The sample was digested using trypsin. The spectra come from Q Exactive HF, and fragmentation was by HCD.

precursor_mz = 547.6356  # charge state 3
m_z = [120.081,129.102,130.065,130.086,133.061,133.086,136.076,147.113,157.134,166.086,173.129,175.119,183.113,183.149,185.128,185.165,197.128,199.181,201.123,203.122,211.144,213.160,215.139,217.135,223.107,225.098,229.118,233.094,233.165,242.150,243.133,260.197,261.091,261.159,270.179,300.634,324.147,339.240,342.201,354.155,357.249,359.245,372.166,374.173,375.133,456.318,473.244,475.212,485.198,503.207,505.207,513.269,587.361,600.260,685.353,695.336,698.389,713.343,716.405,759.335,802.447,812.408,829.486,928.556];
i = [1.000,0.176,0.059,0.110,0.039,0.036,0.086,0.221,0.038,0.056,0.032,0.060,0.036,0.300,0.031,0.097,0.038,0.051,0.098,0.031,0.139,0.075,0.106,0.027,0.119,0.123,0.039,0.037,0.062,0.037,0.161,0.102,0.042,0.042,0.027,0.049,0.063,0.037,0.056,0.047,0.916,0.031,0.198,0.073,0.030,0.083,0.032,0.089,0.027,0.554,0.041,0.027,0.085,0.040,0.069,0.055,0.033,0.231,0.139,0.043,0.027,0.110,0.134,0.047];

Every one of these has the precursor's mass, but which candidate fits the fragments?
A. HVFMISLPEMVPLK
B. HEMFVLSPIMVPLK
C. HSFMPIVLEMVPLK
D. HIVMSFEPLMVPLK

Best fit: C

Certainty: near certain, 99%
Ions assigned: y1 = 147.113, y2 = 260.197, y3 = 357.249, y4 = 456.318, y5 = 587.361, y6 = 716.405, y7 = 829.486, y8 = 928.556, b2 = 225.098, b3 = 372.166, b4 = 503.207, b5 = 600.260, b5^2+ = 300.634, b6 = 713.343, b7 = 812.408, y1-H2O = 129.102, y1-NH3 = 130.086, y3-H2O = 339.240, y6-H2O = 698.389, b3-H2O = 354.155, b4-H2O = 485.198, b6-H2O = 695.336, a4 = 475.212, a6 = 685.353, int(PI-CO) = 183.149, int(IV-CO) = 185.165, int(VP) = 197.128, int(PI) = 211.144, int(IV) = 213.160, int(LE-CO) = 215.139, int(EM-CO) = 233.094, int(LE) = 243.133, int(EM) = 261.091, int(VLE) = 342.201, int(LEM) = 374.173, int(VLEM) = 473.244, imm F = 120.081